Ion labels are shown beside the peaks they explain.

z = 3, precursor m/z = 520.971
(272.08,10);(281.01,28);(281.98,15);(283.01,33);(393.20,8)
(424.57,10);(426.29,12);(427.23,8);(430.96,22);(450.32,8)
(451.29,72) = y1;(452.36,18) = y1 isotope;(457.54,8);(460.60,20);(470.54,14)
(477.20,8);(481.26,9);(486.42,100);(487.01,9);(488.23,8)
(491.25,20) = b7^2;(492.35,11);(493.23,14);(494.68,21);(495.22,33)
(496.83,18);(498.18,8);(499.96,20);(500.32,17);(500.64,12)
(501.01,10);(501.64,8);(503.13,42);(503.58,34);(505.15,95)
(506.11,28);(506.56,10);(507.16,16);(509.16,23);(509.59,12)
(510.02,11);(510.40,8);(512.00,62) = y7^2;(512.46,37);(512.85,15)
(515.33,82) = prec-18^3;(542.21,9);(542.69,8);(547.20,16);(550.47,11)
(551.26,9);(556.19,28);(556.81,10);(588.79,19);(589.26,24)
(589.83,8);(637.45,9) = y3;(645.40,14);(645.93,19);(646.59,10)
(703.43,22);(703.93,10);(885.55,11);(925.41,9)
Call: (tmtpro)-PHQLSGGEK(tmtpro) (confidence 85%) / other (confidence 15%)
Formula: C56[13C]14H115N15[15N]4O20 | Share of listed intensity explained: 20% | Cleavage: one end was not made by the enzyme | Order not shown by the fragments: P1-H2, Q3-G6

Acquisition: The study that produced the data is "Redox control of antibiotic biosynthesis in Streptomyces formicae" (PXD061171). Taxon: Streptomyces formicae. Recorded for this sample: material: whole-cell biomass; medium: SFM agar; time: 5 days growth. Enzymatic digestion was performed using trypsin. Acquired on Orbitrap Eclipse with CID. Low-resolution MS/MS; allow 0.5 m/z on fragment masses.